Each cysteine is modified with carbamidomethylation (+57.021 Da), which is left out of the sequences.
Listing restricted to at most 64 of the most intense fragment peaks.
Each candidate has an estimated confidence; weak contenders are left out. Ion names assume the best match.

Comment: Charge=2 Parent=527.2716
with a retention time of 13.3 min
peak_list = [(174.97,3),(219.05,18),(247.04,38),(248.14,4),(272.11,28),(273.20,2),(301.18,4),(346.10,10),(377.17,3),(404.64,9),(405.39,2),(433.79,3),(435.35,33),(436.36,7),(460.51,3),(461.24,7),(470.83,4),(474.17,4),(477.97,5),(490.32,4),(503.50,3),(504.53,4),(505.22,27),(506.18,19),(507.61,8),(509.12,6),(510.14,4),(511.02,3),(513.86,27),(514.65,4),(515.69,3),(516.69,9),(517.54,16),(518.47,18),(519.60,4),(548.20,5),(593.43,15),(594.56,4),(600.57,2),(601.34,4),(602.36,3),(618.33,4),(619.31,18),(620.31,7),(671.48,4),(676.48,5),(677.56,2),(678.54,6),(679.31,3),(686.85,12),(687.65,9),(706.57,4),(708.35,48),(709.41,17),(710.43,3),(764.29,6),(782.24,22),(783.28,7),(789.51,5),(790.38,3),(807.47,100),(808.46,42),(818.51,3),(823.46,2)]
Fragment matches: y7 (807.47), y6 (708.35), y7 13C (808.46), b2 (247.04), y3 (435.35), y2 (272.11), b7 (782.24), precursor-H2O 2+ (518.47), b6 (619.31), a2 (219.05), y6 13C (709.41), y5 (593.43), b3 (346.10), y7 2+ (404.64), y3 13C (436.36), b7 13C (783.28), b4 (461.24), b6 13C (620.31), b7-H2O (764.29), b5 (548.20), y5 13C (594.56), b6-H2O (601.34), y1 (174.97)
Assignment: VFVDSAYPR
Match confidence: 99%
Mods: none | Calculated monoisotopic mass: 1052.5291 Da | Intensity explained: 66% | Cleavages seen: 7 of 8 | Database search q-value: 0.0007 | Protein match: 5-methyltetrahydropteroyltriglutamate--homocysteine S-methyltransferase (LEL_09810, A0A162LFQ0) | Position in protein: 686-694 | Neutral mass: 1052.529 Da

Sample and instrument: Proteins were proteolysed with trypsin. The instrument was LTQ Orbitrap. MS2 resolution: low (0.5 m/z tolerance).